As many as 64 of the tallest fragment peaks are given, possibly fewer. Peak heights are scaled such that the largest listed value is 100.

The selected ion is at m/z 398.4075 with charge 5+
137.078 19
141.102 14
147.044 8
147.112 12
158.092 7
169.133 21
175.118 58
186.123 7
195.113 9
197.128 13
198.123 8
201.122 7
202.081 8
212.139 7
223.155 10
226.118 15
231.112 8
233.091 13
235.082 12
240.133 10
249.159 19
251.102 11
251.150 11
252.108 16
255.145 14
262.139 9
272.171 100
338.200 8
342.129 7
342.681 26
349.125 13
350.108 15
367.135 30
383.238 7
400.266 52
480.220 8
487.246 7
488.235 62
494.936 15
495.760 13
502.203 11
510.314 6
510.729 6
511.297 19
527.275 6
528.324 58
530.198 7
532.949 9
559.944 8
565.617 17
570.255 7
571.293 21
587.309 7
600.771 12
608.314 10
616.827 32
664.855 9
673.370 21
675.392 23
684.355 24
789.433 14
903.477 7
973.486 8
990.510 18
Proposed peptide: LYDNHLGK[+57.0215]SNNFQKPR
Confidence: 0.75
Next best: nothing close
Observed mass: 1987.001 Da
Peaks accounted for: 158.09 = y1-NH3, 175.12 = y1, 202.08 = internal-SN, 223.16 = internal-HL-CO, 249.16 = a2, 251.15 = internal-HL, 252.11 = internal-NH, 255.15 = y2-NH3, 272.17 = y2, 338.20 = y5++, 367.14 = internal-DNH, 383.24 = y3-NH3, 400.27 = y3, 480.22 = internal-DNHL, 487.25 = y8-NH3++, 494.94 = y12+++, 495.76 = y8++, 510.31 = y4-H2O, 511.30 = y4-NH3, 528.32 = y4, 530.20 = internal-YDNH, 532.95 = y13+++, 571.29 = y14+++, 608.31 = y10-NH3++, 616.83 = y10++, 664.86 = y11-NH3++, 673.37 = y11++, 675.39 = y5, 789.43 = y6, 903.48 = y7, 973.49 = y8-NH3, 990.51 = y8

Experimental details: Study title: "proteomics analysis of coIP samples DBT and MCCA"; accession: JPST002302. The sample was sourced from Mus musculus. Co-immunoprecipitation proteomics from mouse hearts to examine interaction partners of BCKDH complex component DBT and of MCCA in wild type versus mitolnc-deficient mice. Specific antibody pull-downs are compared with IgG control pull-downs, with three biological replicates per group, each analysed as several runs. Sample details: genotype: wild type; treatment: anti-MCCA antibody pull-down. Protease: trypsin. Instrument and fragmentation method: Q Exactive, HCD.